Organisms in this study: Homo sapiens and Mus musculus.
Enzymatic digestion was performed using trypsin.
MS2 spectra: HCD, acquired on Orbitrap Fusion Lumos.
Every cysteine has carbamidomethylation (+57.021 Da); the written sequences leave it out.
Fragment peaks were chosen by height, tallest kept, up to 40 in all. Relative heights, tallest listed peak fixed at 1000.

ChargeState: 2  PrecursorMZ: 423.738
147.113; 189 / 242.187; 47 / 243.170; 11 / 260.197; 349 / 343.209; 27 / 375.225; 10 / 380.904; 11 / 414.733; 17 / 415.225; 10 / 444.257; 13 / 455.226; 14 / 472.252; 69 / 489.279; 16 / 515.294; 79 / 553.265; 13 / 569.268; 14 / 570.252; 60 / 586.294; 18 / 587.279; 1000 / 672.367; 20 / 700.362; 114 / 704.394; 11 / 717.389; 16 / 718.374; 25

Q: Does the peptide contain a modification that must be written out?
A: None to report.

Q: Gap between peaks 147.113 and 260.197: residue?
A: The match is leucine or isoleucine (L/I): gap 113.084, residue mass 113.084.

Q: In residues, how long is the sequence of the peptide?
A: A total of 7 residues.

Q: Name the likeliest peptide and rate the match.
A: RSVEDLK
Estimated confidence: 99%

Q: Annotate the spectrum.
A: 147.113 [y(1) +K], 260.197 [y(2) +L], 375.225 [y(3) +D], 343.209 [b(3) +RSV], 472.252 [b(4) +E], 587.279 [b(5) +D], 700.362 [b(6) +L], 242.187 [y(2)-H2O], 243.170 [y(2)-NH3], 455.226 [b(4)-NH3], 569.268 [b(5)-H2O], 570.252 [b(5)-NH3], 444.257 [a(4)], 672.367 [a(6)], 414.733 [precursor-H2O^2+], 415.225 [precursor-NH3^2+]